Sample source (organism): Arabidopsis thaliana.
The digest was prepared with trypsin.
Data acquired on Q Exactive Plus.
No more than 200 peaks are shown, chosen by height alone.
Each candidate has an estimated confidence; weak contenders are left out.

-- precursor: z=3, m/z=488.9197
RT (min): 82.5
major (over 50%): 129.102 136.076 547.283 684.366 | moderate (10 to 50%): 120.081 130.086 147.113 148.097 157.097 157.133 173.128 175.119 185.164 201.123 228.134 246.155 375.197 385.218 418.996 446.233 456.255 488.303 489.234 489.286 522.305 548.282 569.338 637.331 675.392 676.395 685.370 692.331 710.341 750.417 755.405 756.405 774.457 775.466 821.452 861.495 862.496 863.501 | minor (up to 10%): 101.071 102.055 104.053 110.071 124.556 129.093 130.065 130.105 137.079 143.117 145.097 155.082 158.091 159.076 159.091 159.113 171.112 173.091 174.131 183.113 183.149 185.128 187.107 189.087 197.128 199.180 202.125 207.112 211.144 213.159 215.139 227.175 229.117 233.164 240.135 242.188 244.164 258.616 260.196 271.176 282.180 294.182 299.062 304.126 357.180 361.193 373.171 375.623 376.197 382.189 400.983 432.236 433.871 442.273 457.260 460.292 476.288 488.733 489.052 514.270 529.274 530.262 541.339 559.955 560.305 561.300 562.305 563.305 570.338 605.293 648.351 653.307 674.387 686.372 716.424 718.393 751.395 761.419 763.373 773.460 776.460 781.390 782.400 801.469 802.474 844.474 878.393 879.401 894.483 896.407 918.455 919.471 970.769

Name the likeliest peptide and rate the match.
RLDAIDAYTAEAR - 99%

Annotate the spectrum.
immonium E: 102.055
immonium Y: 136.076
immonium Y isotope: 137.079
y1-NH3: 158.091
y1: 175.119
y2: 246.155
int(TAEA): 373.171
y3: 375.197
y3 isotope: 376.197
y7-H2O++: 382.189
b3: 385.218
y4: 446.233
b4: 456.255
b4 isotope: 457.260
y5-H2O: 529.274
y5-NH3: 530.262
y5: 547.283
y5 isotope: 548.282
b5: 569.338
b5 isotope: 570.338
b6: 684.366
b6 isotope: 685.370
b6 2nd isotope: 686.372
y6-H2O: 692.331
y6: 710.341
b7: 755.405
b7 isotope: 756.405
y7-H2O: 763.373
y7: 781.390
y7 isotope: 782.400
y8-H2O: 878.393
y8-H2O isotope: 879.401
y8: 896.407
b8: 918.455